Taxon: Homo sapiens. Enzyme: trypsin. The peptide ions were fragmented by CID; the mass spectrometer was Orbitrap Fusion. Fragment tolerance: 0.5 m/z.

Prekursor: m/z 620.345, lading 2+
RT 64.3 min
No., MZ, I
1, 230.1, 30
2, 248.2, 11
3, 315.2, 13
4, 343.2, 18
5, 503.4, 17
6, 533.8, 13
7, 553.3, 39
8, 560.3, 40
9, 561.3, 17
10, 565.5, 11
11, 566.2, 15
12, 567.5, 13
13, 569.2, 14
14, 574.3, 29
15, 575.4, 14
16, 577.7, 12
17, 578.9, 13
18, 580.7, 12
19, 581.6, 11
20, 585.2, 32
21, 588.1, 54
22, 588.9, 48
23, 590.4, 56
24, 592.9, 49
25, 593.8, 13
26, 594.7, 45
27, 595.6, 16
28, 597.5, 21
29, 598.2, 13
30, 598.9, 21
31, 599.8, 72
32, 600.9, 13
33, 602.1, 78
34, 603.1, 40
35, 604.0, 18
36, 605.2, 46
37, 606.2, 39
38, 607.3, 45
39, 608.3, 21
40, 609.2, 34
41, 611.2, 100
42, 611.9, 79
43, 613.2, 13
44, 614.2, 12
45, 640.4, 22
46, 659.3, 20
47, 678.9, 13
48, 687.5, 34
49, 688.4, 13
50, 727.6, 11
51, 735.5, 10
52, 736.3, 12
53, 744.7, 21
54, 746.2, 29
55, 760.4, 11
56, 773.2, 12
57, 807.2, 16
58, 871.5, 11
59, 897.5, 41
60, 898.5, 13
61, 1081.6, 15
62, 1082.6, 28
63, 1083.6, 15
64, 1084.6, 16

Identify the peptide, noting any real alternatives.
(tmt)-IC(cam)ALPSHGR - 98%

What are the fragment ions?
553.3 -> y5+ | 897.5 -> y8+ | 343.2 -> b1+ | 503.4 -> b2+ | 574.3 -> b3+ | 687.5 -> b4+ | 871.5 -> b6+ | 315.2 -> a1+ | 611.2 -> p-H2O++ | 575.4 -> b3+ isotope | 688.4 -> b4+ isotope | 898.5 -> y8+ isotope

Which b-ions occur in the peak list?
b1, b2, b3, b4 and b6.

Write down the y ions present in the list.
y5 and y8.

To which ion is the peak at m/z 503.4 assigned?
For m/z 503.4, the assignment is b2+: the first 2 residues (IC), charge 1+.